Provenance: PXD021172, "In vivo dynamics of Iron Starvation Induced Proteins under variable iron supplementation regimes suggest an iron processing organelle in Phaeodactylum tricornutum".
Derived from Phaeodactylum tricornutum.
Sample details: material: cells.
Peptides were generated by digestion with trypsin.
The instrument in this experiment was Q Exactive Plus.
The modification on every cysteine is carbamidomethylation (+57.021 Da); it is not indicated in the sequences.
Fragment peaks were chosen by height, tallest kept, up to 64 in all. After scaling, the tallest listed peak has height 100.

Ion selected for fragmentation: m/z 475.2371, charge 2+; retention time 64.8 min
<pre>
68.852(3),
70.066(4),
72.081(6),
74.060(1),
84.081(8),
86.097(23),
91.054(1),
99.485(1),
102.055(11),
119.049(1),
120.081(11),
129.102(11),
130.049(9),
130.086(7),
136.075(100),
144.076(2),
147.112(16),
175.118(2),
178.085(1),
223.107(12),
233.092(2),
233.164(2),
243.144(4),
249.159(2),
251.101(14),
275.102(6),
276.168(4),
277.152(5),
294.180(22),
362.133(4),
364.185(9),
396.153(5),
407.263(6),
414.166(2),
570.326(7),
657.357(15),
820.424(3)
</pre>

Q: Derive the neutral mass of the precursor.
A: 948.460 Da = 2 × (m/z − 1.00728).

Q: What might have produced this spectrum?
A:
* (ac)-SYSYLFK (prob. 0.99)

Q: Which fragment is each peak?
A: {"imm Y": 136.075, "imm L/I": 86.097, "y2": 294.180, "y1": 147.112, "y5": 657.357, "int(YS)": 251.101, "int(YS-CO)": 223.107, "y1-H2O": 129.102, "imm F": 120.081, "a1": 102.055, "int(SYL)": 364.185, "b1": 130.049, "imm K-NH3": 84.081, "y4": 570.326, "y1-NH3": 130.086, "y3": 407.263, "b2-H2O": 275.102, "y2-NH3": 277.152, "int(YSY-H2O)": 396.153, "b3-H2O": 362.133, "y2-H2O": 276.168, "y6": 820.424, "int(YS-H2O)": 233.092, "int(YSY)": 414.166}

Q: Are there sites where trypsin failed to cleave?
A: It has none.

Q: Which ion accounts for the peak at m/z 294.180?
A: m/z 294.180, ion y2, the last 2 residues (FK), charge 1+.

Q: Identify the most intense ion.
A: m/z: 136.075 | Ion: imm Y | Description: the immonium ion of tyrosine